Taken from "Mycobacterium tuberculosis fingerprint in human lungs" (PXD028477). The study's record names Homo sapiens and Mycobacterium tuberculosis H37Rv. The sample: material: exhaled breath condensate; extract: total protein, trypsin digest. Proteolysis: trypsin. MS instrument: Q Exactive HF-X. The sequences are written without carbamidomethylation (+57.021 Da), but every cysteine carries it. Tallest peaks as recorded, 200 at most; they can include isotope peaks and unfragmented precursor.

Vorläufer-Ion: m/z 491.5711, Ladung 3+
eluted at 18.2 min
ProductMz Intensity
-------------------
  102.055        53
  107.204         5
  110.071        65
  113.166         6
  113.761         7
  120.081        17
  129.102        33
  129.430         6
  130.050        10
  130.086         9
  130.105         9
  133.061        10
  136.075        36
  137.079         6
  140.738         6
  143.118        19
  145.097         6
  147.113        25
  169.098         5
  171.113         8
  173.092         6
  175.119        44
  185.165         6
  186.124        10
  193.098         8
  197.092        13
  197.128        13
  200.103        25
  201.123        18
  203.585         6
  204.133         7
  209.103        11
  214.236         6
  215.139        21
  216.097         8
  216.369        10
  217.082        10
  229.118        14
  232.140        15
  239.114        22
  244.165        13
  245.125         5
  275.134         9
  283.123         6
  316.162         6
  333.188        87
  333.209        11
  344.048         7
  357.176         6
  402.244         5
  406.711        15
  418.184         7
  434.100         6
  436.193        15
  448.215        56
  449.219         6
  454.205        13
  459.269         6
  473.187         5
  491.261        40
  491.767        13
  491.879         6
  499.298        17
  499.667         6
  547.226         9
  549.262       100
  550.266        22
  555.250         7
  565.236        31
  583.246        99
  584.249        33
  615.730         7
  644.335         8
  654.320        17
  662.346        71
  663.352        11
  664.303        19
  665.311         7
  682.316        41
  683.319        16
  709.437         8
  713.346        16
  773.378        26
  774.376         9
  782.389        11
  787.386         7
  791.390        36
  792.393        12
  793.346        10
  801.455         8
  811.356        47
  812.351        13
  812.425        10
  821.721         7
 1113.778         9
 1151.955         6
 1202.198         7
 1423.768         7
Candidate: HTGGTEVELTDTGR
ID confidence: 99%
Other contenders: none close
Formula: C59H97N19O25
Calculated mass: 1471.6903 Da
Error: +0.8 ppm
Bond coverage: 10 of 13
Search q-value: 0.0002
From protein: Acid phosphatase (gpm2, Q6MWZ7)
Residues: 24-37
Ions assigned:
  549.26 y5
  583.25 b6
  333.19 y3
  662.35 y6
  110.07 H immonium
  448.22 y4
  102.06 E immonium
  811.36 b8
  175.12 y1
  682.32 b7
  791.39 y7
  584.25 b6 13C
  565.24 b6-H2O
  773.38 y7-H2O
  239.11 b2
  550.27 y5 13C
  215.14 internal LT
  664.30 b7-H2O
  201.12 internal EV-CO
  654.32 a7
  683.32 b7 13C
  232.14 y2
  436.19 b5-H2O
  229.12 internal EV
  197.13 internal LT-H2O
  454.21 b5
  792.39 y7 13C
  663.35 y6 13C
  793.35 b8-H2O
  217.08 internal TD
  774.38 y7-H2O 13C
  275.13 y5++
  216.10 y4-NH3++
  644.34 y6-H2O
  555.25 a6
  665.31 b7-H2O 13C
  316.16 y3-NH3
  449.22 y4 13C
  283.12 b6-H2O++